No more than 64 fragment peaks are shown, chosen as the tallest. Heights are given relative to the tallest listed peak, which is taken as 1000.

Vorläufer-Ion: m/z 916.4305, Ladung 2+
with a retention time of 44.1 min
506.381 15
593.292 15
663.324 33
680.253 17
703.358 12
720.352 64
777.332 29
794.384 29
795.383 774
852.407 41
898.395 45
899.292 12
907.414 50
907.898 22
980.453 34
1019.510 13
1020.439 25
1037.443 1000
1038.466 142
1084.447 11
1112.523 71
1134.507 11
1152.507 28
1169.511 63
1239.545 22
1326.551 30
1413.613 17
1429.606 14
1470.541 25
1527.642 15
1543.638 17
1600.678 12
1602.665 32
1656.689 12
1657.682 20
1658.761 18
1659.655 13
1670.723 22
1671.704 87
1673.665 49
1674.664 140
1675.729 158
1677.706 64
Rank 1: (+304.21)-GGSSSDGPYGPYNGGR, very strong
Modified residues: a TMTpro tag on the N-terminus | Molecular formula: C71[13C]7H115N21[15N]2O28 | Matched intensity: 71% | Bonds covered: 12 of 15 | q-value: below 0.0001 | Observed mass: 1830.846 Da | Order taken from the database: G1-G2, P8-Y9, P11-Y12
Labelled peaks: 663.324 (y6+), 720.352 (y7+), 795.383 (b6+), 852.407 (b7+), 907.414 (precursor-H2O++), 907.898 (precursor-NH3++), 980.453 (y9+), 1020.439 (y10-NH3+), 1037.443 (y10+), 1112.523 (b9+), 1134.507 (y11-H2O+), 1152.507 (y11+), 1169.511 (b10+), 1239.545 (y12+), 1326.551 (y13+), 1413.613 (y14+), 1429.606 (b12+), 1543.638 (b13+), 1600.678 (b14+), 1657.682 (b15+)

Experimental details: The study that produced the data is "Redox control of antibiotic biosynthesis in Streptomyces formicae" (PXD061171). The sample originates from Streptomyces formicae. Sample details: material: whole-cell biomass; medium: SFM agar; time: 5 days growth. Protease used: trypsin. The mass spectrometer used was Orbitrap Eclipse, with CID as the fragmentation method.